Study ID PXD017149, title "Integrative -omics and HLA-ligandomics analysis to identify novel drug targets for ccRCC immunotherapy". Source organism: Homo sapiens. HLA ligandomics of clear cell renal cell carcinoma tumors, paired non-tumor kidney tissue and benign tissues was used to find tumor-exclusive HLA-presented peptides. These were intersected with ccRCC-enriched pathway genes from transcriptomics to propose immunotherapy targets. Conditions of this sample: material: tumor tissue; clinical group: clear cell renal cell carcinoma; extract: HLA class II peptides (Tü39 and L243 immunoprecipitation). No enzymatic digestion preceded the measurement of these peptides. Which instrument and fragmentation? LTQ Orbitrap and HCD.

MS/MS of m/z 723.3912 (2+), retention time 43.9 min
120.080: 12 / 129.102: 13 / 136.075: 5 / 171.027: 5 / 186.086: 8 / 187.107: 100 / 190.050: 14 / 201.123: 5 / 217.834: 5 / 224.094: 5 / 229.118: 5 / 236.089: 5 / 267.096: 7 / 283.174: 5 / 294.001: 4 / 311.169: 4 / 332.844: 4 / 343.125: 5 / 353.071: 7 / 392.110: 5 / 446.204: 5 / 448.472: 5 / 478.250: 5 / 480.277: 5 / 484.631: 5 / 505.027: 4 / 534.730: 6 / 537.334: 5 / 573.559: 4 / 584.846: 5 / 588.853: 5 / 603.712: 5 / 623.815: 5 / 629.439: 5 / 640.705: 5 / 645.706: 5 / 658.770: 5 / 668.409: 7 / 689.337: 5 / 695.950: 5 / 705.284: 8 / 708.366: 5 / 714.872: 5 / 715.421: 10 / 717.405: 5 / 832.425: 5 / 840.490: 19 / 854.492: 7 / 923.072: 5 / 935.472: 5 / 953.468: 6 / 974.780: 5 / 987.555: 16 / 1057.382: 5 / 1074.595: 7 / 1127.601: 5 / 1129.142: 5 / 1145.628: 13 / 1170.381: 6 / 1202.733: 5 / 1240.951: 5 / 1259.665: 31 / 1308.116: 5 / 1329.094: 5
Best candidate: KVIQAQTAFSANPA (prob. 90%)
Modified residues: none
Molecular formula: C64H104N18O20
Theoretical neutral mass: 1444.7674 Da
Precursor mass error: +0.3 ppm
Share of listed intensity explained: 43%
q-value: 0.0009
Neutral mass: 1444.768 Da
Stretches of unproven order: K1-Q6, T7-A8, P13-A14
Fragment matches:
120.080: 12 immonium F / 129.102: 13 ? / 136.075: 5 ? / 171.027: 5 ? / 186.086: 8 int AN / 187.107: 100 y2 / 190.050: 14 ? / 201.123: 5 ? / 217.834: 5 ? / 224.094: 5 ? / 229.118: 5 ? / 236.089: 5 ? / 267.096: 7 ? / 283.174: 5 ? / 294.001: 4 ? / 311.169: 4 ? / 332.844: 4 ? / 343.125: 5 ? / 353.071: 7 ? / 392.110: 5 ? / 446.204: 5 ? / 448.472: 5 ? / 478.250: 5 ? / 480.277: 5 ? / 484.631: 5 ? / 505.027: 4 ? / 534.730: 6 ? / 537.334: 5 ? / 573.559: 4 ? / 584.846: 5 ? / 588.853: 5 ? / 603.712: 5 ? / 623.815: 5 ? / 629.439: 5 ? / 640.705: 5 ? / 645.706: 5 ? / 658.770: 5 ? / 668.409: 7 b6 / 689.337: 5 ? / 695.950: 5 ? / 705.284: 8 ? / 708.366: 5 ? / 714.872: 5 p-NH3++ / 715.421: 10 ? / 717.405: 5 ? / 832.425: 5 ? / 840.490: 19 b8 / 854.492: 7 ? / 923.072: 5 ? / 935.472: 5 ? / 953.468: 6 ? / 974.780: 5 ? / 987.555: 16 b9 / 1057.382: 5 ? / 1074.595: 7 b10 / 1127.601: 5 b11-H2O / 1129.142: 5 ? / 1145.628: 13 b11 / 1170.381: 6 ? / 1202.733: 5 ? / 1240.951: 5 ? / 1259.665: 31 b12 / 1308.116: 5 ? / 1329.094: 5 ?